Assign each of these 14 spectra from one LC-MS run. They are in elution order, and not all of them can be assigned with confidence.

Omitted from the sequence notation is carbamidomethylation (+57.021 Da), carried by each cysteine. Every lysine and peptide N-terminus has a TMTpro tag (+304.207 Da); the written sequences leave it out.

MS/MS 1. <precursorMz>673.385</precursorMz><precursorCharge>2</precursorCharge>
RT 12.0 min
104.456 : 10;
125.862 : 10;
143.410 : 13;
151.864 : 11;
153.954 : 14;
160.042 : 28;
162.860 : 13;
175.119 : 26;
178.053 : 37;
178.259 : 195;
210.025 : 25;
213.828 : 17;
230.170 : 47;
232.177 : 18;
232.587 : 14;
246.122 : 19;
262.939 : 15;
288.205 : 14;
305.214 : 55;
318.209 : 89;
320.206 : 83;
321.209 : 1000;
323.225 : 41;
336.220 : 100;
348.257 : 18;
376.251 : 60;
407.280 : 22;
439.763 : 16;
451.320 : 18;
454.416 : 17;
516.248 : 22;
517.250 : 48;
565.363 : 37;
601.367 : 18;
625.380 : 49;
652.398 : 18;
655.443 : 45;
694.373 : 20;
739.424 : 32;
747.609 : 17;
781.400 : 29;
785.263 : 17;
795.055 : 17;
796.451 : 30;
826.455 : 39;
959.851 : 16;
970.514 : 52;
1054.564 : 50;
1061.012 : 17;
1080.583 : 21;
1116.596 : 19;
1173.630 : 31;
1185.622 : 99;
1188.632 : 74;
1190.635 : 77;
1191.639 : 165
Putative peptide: TNSSSNK (fairly confident)
Backbone bonds with an ion: 5 of 6
Order not fixed by the main ion series: T1-N2
Peak labels:
104.456 : 10 "?";
125.862 : 10 "?";
143.410 : 13 "?";
151.864 : 11 "?";
153.954 : 14 "?";
160.042 : 28 "?";
162.860 : 13 "?";
175.119 : 26 "?";
178.053 : 37 "?";
178.259 : 195 "?";
210.025 : 25 "?";
213.828 : 17 "?";
230.170 : 47 "?";
232.177 : 18 "?";
232.587 : 14 "?";
246.122 : 19 "?";
262.939 : 15 "?";
288.205 : 14 "?";
305.214 : 55 "cleaved tag";
318.209 : 89 "?";
320.206 : 83 "?";
321.209 : 1000 "?";
323.225 : 41 "?";
336.220 : 100 "?";
348.257 : 18 "?";
376.251 : 60 "?";
407.280 : 22 "?";
439.763 : 16 "?";
451.320 : 18 "y1";
454.416 : 17 "?";
516.248 : 22 "?";
517.250 : 48 "?";
565.363 : 37 "y2";
601.367 : 18 "?";
625.380 : 49 "?";
652.398 : 18 "y3";
655.443 : 45 "?";
694.373 : 20 "b4";
739.424 : 32 "y4";
747.609 : 17 "?";
781.400 : 29 "b5";
785.263 : 17 "?";
795.055 : 17 "?";
796.451 : 30 "?";
826.455 : 39 "y5";
959.851 : 16 "?";
970.514 : 52 "?";
1054.564 : 50 "?";
1061.012 : 17 "?";
1080.583 : 21 "?";
1116.596 : 19 "?";
1173.630 : 31 "?";
1185.622 : 99 "?";
1188.632 : 74 "?";
1190.635 : 77 "?";
1191.639 : 165 "?"

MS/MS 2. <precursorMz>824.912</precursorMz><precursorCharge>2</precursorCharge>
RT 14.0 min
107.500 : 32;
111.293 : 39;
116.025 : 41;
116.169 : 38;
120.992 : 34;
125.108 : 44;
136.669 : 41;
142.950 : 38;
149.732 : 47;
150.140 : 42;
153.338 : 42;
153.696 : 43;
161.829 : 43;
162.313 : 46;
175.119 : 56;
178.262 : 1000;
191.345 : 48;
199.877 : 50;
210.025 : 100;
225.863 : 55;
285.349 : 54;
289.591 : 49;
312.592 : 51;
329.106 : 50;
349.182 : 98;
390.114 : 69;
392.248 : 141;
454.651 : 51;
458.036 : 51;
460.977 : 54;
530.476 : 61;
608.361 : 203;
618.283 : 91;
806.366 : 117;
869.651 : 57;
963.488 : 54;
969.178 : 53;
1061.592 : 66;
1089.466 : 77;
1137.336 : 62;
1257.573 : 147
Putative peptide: unidentified

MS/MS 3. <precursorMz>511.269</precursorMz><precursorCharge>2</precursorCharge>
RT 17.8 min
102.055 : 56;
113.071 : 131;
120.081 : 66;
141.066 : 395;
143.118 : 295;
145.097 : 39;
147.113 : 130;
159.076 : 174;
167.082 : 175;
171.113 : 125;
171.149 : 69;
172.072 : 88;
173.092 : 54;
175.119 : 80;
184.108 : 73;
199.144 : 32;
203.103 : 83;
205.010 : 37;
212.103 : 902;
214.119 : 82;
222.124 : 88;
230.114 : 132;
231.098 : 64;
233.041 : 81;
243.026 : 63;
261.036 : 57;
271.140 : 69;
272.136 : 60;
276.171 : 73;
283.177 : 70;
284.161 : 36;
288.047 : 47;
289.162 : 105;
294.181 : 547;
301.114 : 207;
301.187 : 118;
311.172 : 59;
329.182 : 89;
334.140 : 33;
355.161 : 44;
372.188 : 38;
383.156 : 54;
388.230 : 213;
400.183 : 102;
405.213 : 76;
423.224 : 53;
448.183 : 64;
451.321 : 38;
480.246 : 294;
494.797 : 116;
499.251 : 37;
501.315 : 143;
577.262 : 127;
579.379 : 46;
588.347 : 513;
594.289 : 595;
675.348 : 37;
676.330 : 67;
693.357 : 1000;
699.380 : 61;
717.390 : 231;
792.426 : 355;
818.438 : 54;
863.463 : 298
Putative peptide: no confident match

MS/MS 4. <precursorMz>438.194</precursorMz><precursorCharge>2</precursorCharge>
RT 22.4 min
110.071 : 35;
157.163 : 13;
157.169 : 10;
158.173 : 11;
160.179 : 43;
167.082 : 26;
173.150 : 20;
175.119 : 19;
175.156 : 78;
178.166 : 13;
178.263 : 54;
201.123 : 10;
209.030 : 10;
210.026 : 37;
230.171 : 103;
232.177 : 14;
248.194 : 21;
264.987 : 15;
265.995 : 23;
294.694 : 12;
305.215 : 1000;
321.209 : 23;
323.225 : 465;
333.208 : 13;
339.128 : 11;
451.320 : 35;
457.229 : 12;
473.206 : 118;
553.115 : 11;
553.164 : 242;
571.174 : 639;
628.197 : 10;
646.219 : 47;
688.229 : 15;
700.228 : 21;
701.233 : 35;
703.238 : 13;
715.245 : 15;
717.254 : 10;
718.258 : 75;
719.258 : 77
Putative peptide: unknown

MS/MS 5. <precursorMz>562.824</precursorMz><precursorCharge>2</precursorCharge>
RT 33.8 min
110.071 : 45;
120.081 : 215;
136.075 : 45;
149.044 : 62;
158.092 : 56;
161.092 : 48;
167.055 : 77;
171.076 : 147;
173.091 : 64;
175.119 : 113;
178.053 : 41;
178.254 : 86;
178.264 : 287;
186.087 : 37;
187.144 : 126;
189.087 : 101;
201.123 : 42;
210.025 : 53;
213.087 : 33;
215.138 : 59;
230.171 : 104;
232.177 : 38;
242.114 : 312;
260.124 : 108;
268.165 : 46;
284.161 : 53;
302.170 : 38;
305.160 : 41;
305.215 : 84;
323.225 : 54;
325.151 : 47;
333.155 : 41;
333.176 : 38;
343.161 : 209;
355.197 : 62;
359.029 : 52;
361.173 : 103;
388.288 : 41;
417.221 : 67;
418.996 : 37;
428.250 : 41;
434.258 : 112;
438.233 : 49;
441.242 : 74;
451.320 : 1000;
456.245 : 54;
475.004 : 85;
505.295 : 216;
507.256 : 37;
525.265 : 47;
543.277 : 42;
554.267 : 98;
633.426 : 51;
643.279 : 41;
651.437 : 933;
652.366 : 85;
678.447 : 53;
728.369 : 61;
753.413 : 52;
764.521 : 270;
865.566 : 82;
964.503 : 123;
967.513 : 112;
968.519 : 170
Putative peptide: unknown

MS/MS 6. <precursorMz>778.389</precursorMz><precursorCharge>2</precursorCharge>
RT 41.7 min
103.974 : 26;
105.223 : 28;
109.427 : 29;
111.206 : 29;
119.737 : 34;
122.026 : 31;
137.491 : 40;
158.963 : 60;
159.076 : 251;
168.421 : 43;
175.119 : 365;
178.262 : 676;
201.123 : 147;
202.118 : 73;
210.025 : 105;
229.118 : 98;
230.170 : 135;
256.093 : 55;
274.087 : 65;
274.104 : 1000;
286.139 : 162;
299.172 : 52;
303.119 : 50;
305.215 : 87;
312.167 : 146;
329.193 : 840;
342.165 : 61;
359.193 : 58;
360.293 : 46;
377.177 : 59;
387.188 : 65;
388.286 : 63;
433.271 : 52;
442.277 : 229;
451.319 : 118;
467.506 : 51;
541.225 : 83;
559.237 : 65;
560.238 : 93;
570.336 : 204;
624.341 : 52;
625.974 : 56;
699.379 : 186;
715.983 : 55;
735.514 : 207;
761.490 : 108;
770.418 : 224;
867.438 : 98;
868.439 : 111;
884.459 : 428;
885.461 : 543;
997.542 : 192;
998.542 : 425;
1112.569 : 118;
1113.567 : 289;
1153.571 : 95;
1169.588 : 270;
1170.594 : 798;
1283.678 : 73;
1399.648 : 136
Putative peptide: no reliable match

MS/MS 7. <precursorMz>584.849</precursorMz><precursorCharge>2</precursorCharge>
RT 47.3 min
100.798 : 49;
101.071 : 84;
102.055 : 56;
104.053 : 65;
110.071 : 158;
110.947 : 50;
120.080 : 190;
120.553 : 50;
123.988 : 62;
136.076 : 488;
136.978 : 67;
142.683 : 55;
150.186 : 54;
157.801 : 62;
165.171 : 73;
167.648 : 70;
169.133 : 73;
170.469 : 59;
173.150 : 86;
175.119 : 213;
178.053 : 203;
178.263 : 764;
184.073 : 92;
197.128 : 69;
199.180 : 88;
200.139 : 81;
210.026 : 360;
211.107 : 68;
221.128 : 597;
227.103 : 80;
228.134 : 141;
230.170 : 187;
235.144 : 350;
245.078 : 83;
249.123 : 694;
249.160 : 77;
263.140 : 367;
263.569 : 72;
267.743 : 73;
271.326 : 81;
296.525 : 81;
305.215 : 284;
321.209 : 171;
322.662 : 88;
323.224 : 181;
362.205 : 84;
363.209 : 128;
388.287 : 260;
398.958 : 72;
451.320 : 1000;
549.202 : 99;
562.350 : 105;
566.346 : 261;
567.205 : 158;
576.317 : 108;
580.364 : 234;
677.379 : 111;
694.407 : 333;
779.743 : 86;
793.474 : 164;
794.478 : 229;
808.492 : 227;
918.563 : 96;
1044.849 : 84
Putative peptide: no reliable match

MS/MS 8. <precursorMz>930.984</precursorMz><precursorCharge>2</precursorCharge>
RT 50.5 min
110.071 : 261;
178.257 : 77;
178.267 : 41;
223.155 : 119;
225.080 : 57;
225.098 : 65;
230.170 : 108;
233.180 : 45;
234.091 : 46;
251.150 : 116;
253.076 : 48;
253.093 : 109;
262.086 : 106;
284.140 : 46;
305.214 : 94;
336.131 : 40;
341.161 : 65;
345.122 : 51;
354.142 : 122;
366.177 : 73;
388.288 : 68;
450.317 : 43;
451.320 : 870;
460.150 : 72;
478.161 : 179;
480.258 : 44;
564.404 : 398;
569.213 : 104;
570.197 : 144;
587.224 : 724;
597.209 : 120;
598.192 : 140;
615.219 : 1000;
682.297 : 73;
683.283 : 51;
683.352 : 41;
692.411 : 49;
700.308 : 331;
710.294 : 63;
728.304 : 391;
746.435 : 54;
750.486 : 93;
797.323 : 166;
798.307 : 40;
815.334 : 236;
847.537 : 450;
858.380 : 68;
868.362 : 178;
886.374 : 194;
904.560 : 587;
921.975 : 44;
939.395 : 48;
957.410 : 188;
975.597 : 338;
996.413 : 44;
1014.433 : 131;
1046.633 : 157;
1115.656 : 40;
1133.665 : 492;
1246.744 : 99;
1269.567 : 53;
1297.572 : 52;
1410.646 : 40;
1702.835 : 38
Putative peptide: not identified

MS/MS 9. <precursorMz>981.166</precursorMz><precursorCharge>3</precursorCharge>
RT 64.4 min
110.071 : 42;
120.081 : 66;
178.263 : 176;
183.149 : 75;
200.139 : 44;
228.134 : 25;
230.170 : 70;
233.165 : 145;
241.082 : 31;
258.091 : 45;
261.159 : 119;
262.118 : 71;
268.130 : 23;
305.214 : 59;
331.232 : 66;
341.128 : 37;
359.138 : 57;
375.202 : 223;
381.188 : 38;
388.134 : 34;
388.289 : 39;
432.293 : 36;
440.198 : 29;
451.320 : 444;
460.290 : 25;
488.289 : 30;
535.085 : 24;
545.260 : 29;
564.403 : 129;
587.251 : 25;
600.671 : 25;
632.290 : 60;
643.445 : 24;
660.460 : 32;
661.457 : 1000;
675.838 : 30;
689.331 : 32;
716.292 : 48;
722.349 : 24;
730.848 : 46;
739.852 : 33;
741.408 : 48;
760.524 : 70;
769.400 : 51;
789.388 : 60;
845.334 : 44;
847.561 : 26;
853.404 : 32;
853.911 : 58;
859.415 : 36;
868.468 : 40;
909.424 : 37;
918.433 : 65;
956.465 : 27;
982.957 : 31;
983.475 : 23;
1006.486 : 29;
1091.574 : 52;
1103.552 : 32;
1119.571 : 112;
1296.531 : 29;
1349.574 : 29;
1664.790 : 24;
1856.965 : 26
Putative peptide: no confident match

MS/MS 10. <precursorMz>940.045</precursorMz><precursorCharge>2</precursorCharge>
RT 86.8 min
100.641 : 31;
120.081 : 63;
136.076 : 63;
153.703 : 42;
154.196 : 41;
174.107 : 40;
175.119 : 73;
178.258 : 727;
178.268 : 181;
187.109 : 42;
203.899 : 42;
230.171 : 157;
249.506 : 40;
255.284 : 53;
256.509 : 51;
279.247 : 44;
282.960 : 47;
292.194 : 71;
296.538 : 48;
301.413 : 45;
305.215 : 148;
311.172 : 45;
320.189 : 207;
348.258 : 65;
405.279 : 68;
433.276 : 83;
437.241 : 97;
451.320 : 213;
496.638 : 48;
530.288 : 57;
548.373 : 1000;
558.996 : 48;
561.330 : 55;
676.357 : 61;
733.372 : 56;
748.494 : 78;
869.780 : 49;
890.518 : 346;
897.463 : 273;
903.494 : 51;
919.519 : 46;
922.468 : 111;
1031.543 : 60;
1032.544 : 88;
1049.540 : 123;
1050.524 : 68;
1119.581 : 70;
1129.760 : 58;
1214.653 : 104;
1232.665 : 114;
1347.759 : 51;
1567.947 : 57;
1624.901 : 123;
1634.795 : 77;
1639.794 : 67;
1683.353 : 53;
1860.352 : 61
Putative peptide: unassigned

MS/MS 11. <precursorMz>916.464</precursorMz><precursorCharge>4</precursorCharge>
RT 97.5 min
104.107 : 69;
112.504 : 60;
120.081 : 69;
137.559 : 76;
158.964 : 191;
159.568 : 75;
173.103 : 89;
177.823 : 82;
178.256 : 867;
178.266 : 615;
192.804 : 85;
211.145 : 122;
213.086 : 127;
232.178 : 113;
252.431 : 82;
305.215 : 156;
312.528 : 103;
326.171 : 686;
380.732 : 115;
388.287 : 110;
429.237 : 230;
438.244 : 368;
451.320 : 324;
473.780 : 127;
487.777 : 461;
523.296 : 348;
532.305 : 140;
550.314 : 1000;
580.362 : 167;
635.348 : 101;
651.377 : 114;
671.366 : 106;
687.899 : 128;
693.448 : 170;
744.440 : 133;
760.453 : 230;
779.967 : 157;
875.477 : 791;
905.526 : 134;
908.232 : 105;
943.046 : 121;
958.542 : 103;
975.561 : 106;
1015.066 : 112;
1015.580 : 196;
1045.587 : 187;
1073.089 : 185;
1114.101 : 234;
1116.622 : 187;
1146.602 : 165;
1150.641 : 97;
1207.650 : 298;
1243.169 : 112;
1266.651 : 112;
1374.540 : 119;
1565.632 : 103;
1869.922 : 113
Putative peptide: no confident match

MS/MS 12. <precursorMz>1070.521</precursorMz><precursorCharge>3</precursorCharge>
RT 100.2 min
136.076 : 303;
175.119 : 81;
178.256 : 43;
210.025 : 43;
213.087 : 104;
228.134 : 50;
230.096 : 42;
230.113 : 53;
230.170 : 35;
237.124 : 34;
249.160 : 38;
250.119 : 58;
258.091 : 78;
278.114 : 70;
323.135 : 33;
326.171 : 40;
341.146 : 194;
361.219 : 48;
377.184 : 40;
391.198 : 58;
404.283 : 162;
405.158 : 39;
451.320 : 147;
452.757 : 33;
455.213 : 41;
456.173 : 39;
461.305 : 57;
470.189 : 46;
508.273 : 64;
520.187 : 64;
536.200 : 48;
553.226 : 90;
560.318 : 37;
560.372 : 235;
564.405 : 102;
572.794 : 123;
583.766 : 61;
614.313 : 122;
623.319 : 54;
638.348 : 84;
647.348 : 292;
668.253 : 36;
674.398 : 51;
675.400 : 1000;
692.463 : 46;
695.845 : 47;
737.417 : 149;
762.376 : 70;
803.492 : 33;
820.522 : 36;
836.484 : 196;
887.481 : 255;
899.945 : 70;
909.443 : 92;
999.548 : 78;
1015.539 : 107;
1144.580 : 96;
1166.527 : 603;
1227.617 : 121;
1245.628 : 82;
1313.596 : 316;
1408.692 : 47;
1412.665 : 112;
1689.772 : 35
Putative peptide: unassigned
Seems to contain ions of: VGVDPDQETYINYVFPCFDSAQSVR/3 at m/z 1070.85, with y1 at 175.119; y3 at 361.219; b2 at 461.305; y5 at 560.318; b3 at 560.372; y6 at 647.348; b4 at 675.400; y7 at 762.376; b6 at 887.481; y8 at 909.443; b7 at 1015.539; b8 at 1144.580; y10 at 1166.527; b9 at 1245.628; y11 at 1313.596; b10 at 1408.692; y12 at 1412.665; y14 at 1689.772

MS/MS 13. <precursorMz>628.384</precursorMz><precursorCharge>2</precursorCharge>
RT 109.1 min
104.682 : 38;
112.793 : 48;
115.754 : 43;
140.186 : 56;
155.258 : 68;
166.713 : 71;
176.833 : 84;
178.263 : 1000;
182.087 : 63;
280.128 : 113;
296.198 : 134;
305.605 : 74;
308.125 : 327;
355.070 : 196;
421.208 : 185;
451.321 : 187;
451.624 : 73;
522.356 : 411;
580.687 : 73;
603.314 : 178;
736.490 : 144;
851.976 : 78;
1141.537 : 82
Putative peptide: none found

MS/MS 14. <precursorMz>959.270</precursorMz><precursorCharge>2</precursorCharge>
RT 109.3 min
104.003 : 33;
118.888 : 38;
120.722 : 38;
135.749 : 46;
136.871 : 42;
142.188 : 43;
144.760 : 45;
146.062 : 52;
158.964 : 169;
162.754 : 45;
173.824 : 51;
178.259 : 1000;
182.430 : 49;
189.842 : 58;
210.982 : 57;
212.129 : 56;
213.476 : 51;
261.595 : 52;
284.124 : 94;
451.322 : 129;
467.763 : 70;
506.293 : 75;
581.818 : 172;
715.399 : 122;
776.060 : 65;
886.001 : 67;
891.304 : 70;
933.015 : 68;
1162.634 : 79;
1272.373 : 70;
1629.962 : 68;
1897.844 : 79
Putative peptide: not identified

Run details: Organism of origin: Mus musculus. The sample: material: heart. Proteolytic enzyme: trypsin. These are HCD spectra acquired on Orbitrap Fusion Lumos.